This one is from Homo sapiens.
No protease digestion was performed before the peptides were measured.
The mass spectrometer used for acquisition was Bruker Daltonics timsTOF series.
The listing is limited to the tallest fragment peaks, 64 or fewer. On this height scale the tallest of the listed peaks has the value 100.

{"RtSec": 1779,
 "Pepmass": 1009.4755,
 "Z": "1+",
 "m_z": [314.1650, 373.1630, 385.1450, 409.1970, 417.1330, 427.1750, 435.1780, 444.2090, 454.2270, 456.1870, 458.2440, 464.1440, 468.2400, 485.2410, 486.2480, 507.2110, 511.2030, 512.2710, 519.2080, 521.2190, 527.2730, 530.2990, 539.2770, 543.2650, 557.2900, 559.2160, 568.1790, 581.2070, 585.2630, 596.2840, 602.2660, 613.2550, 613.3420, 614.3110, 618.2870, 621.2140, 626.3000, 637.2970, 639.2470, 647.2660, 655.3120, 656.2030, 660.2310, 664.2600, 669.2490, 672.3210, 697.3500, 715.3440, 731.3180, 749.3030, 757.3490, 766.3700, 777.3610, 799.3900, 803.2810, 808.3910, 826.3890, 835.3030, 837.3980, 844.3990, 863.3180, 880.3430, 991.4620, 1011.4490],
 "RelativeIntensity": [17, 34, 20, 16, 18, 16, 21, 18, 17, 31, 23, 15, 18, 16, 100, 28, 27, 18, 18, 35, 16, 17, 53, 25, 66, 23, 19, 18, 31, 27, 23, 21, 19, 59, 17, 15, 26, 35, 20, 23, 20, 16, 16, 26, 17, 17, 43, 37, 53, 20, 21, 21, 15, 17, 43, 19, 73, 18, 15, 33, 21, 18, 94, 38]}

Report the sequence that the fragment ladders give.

For precursor m/z 1009.4755 and charge 1+: neutral mass 1008.468 Da.

The b ions, taken from the N-terminus, build up from a proton (1.007):
b? 373.1630: +372.1557 = a gap consistent with W + W
b? 486.2480: +113.0850 = L/I
b? 557.2900: +71.0420 = A
b? 614.3110: +57.0210 = G
b? 715.3440: +101.0330 = T
b? 844.3990: +129.0550 = E
The gap from the last b ion to the whole peptide (MH+, less water) is 147.07, which corresponds to F

Partial sequence: [372.1557]LAGTEF. Leu and Ile weigh the same, so both are written L.

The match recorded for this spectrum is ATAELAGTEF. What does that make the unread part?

Gap 372.1557 -> ATAE (372.164)
Total: 1008.476 Da calculated, 1008.468 Da from the precursor.

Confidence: almost certain, 99%
Explained peaks: [(637.2970, "y6"), (766.3700, "y7"), (837.3980, "y8"), (373.1630, "b4"), (486.2480, "b5"), (557.2900, "b6"), (614.3110, "b7"), (715.3440, "b8"), (844.3990, "b9"), (435.1780, "y4-H2O"), (468.2400, "b5-H2O"), (539.2770, "b6-H2O"), (596.2840, "b7-H2O"), (697.3500, "b8-H2O"), (826.3890, "b9-H2O"), (991.4620, "prec-H2O"), (314.1650, "int. AEL")]